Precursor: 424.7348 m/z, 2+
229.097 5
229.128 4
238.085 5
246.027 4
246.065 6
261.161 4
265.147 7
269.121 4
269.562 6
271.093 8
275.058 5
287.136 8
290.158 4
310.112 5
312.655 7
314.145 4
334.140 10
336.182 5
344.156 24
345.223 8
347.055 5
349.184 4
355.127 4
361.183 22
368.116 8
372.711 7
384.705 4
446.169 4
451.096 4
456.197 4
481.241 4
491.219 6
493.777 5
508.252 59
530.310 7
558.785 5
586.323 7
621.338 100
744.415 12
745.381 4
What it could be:
* NILFGER (0.90)
Modified residues: none
Elemental formula: C38H61N11O11
Monoisotopic mass: 847.4552 Da
Mass error: -0.2 ppm
Intensity explained: 57%
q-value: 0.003
Observed mass: 847.455 Da
Order not fixed by the main ion series: N1-I2, G5-R7
Peak annotations: 361.183 is y(3), 508.252 is y(4), 621.338 is y(5), 287.136 is y(2)-NH3, 344.156 is y(3)-NH3, 491.219 is y(4)-NH3, 261.161 is LF internal, 334.140 is FGE internal

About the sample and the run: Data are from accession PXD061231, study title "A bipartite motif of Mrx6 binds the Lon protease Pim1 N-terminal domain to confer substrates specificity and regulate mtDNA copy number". Sample: Saccharomyces cerevisiae. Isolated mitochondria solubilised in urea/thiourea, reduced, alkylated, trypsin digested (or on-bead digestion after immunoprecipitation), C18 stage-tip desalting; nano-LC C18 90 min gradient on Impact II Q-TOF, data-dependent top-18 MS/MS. Sample details: material: mitochondria. enzyme=trypsin. Source instrument: impact II. Charge deconvolution was applied to those fragments whose charge was readable.